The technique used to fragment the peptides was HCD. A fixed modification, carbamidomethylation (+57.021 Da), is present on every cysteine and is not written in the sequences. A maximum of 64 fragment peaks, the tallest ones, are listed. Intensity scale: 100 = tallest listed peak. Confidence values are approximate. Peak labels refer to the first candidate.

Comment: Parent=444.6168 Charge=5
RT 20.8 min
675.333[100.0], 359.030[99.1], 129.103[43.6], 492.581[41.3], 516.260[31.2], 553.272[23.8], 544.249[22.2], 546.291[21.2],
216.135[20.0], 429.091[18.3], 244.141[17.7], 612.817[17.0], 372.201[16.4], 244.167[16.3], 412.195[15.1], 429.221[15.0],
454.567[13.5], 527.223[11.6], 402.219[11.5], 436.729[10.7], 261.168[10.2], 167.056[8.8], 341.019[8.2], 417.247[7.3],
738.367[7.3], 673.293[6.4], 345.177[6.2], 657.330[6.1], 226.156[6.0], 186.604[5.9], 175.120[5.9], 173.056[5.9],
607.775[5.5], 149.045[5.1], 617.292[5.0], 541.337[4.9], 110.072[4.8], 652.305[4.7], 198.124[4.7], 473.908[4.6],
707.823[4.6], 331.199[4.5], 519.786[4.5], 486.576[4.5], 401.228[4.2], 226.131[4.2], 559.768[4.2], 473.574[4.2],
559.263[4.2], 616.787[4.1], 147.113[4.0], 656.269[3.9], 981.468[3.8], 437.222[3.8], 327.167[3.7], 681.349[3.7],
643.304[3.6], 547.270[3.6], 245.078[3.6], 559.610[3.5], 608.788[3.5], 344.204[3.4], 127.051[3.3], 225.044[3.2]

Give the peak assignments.
129.103 is y1-H2O; 492.581 is y14^3; 516.260 is y15^3; 544.249 is b5; 244.141 is b2; 612.817 is y11^2; 372.201 is b3; 244.167 is y2; 412.195 is b4-NH3; 429.221 is b4; 454.567 is y12^3; 527.223 is b5-NH3; 738.367 is y14^2; 673.293 is b6; 226.156 is y2-H2O; 186.604 is b3^2; 541.337 is y5; 110.072 is Imm-H; 473.908 is y13^3 M+1; 331.199 is y3; 519.786 is y9^2; 401.228 is a4; 226.131 is b2-H2O; 473.574 is y13^3; 147.113 is y1; 656.269 is b6-NH3; 681.349 is y12^2; 344.204 is a3

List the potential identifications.
RSQGDEAGGHGEDRPEPLSPK
Match confidence: confident
Not ruled out: nothing close

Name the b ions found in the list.
b2, b3, b4, b5 and b6.

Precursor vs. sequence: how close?
m/z (calc) = 444.6145; error = +5.1 ppm.